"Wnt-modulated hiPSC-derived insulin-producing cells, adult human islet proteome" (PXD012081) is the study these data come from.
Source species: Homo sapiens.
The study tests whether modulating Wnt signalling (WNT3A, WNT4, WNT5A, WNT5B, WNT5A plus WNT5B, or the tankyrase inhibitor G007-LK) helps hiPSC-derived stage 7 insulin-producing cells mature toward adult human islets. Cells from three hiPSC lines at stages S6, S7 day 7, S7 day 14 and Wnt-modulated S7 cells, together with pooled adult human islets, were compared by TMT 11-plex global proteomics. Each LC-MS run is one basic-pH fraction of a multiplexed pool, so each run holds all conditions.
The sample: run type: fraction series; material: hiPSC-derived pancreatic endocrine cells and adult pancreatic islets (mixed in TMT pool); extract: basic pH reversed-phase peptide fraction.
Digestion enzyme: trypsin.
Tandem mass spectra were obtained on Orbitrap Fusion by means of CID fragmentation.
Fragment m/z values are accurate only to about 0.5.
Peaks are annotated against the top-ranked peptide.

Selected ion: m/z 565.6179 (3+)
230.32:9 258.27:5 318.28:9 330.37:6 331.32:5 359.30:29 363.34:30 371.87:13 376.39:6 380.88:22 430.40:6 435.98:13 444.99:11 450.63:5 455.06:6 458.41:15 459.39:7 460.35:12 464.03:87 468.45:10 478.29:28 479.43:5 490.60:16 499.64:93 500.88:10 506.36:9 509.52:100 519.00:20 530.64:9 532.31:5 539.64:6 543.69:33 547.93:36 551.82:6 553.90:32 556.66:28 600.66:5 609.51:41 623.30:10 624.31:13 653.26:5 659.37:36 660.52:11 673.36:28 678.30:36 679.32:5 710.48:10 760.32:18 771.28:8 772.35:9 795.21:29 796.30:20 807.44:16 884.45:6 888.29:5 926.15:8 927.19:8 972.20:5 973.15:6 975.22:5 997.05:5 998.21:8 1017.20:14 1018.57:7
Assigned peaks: 258.27 [y2-H2O]; 363.34 [y3]; 435.98 [b6-H2O++]; 444.99 [b6++]; 468.45 [y8++]; 478.29 [y4]; 479.43 [y4 isotope]; 509.52 [b7++]; 519.00 [y9++]; 532.31 [a3]; 609.51 [b9++]; 659.37 [b4]; 660.52 [b4 isotope]; 678.30 [y6]; 679.32 [y6 isotope]; 710.48 [b11++]; 760.32 [b5]; 807.44 [y7]; 888.29 [b6]; 1018.57 [y9-H2O]
Peptide candidates:
#1 (+229.16)-SNEVTQEISDSTR - confident, 99%
Chemical formula: C65[13C]4H116N19[15N]O29 | Monoisotopic mass: 1693.8322 Da | Matched intensity: 37% | Protein match: Mitogen-activated protein kinase kinase kinase kinase 3 (MAP4K3, Q8IVH8) | Position in protein: 845-857 | Species: Homo sapiens